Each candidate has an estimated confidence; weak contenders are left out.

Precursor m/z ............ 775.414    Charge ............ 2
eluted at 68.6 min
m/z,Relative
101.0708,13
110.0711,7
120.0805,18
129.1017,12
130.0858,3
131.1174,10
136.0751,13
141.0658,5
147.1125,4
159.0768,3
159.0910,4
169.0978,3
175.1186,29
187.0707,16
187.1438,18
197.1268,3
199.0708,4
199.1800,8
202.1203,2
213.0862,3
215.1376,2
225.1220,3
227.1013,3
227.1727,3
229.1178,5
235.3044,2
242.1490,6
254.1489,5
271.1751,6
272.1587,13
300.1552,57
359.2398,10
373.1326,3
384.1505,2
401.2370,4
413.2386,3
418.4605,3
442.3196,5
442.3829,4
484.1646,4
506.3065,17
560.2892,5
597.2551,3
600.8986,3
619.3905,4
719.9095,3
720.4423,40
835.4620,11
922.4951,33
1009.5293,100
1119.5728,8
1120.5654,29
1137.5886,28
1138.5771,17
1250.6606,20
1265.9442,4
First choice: ADILQSSDTIFAIR
Probability correct: 99%
Modified residues: none; Calculated monoisotopic mass: 1548.8148 Da; Source protein: Sugar (Glycoside-Pentoside-Hexuronide) transporter (HMPREF9195_01855, A0AA87NPX9); Protein positions: 412-425; Observed mass: 1548.813 Da; Order taken from the database: A1-D2, A12-I13
Interpreted peaks:
175.1186: y1
359.2398: y3
506.3065: y4
619.3905: y5
720.4423: y6
835.4620: y7
922.4951: y8
1009.5293: y9
1137.5886: y10
1250.6606: y11
187.0707: b2
300.1552: b3
413.2386: b4
271.1751: y2-NH3
1119.5728: y10-H2O
1120.5654: y10-NH3
560.2892: y10-H2O^2+
159.0768: a2
272.1587: a3
187.1438: int TI-CO
197.1268: int TI-H2O
199.1800: int IL-CO
215.1376: int TI
227.1727: int IL
229.1178: int DI
242.1490: int LQ
101.0708: imm(Q)
120.0805: imm(F)

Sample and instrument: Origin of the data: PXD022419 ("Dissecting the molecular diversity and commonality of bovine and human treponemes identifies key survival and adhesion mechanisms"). The sample: material: cell pellet. Proteolysis: trypsin. Instrument = Q Exactive.